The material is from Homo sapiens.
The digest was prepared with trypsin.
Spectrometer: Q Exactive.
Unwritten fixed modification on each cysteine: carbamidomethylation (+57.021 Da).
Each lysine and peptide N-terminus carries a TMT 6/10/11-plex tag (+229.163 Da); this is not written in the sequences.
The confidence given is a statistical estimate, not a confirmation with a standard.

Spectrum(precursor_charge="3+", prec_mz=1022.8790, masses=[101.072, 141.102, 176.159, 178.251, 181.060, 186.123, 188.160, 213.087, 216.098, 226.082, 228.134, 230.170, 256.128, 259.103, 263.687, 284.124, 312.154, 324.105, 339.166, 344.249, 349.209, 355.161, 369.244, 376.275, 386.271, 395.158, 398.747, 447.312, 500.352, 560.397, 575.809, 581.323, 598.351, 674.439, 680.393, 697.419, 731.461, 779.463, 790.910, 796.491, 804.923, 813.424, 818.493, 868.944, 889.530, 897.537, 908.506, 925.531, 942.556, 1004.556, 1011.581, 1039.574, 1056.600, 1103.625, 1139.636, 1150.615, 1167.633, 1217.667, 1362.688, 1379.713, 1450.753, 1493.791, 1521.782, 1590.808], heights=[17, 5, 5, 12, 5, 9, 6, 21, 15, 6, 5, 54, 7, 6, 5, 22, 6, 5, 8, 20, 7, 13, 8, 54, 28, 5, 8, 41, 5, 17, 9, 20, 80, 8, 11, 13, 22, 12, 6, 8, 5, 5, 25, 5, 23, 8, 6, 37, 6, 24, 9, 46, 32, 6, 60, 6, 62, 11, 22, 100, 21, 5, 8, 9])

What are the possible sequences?
RPDVVENQPDAASQLNVDASGNLAK [secure]

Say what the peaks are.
{"101.072": "imm. Q", "213.087": "int(PD)", "216.098": "int(SQ)", "228.134": "int(LN)", "230.170": "tag ion", "259.103": "int(SGN)", "284.124": "int(PDA)", "312.154": "int(PDV)", "349.209": "b4++", "355.161": "int(PDAA)", "376.275": "y1", "386.271": "b1", "398.747": "b5++", "447.312": "y2", "560.397": "y3", "575.809": "b8-NH3++", "581.323": "b3-NH3", "598.351": "b3", "674.439": "y4", "680.393": "b4-NH3", "697.419": "b4", "731.461": "y5", "779.463": "b5-NH3", "796.491": "b5", "818.493": "y6", "868.944": "b14++", "889.530": "y7", "897.537": "a6", "908.506": "b6-NH3", "925.531": "b6", "1004.556": "y8", "1011.581": "a7", "1039.574": "b7", "1103.625": "y9", "1139.636": "a8", "1167.633": "b8", "1217.667": "y10", "1362.688": "b10-NH3", "1379.713": "b10", "1450.753": "b11", "1493.791": "a12", "1521.782": "b12", "1590.808": "b13-H2O"}

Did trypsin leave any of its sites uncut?
No site was missed.

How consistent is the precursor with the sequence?
Calculation gives m/z 1022.8789, hence an error of +0.1 ppm.

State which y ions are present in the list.
y1, y2, y3, y4, y5, y6, y7, y8, y9 and y10.

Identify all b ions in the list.
b1, b3, b4, b5, b6, b7, b8, b10, b11, b12 and b14.